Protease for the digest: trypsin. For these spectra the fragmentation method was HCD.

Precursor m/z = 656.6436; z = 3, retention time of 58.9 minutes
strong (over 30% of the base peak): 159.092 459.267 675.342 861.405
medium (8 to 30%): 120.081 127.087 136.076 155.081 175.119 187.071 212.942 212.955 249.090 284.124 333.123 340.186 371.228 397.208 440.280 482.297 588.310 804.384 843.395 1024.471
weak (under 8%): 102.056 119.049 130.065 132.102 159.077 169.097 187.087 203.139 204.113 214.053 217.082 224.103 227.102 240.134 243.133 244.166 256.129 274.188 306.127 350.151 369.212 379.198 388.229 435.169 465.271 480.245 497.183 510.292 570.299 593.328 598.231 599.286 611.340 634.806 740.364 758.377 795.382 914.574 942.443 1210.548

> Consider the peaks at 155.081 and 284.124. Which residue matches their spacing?
Spacing 129.043 -> glutamate (E), residue mass 129.043.

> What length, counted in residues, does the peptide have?
It contains 17 residues.

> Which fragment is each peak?
175.119 is y1 +R; 274.188 is y2 +V; 388.229 is y3 +N; 155.081 is b2 +GP; 284.124 is b3 +E; 397.208 is b4 +L; 510.292 is b5 +L; 611.340 is b6 +T; 379.198 is b4-H2O; 593.328 is b6-H2O; 127.087 is a2; 256.129 is a3; 369.212 is a4; 482.297 is a5; 340.186 is int(PEL); 459.267 is int(LLTM); 102.056 is immonium E; 136.076 is immonium Y; 159.092 is immonium W

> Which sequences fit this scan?
GPELLTMWYGESESNVR 0.99

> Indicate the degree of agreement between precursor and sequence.
Calculated m/z: 656.6438; error: -0.3 ppm.

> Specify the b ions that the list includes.
b2, b3, b4, b5 and b6.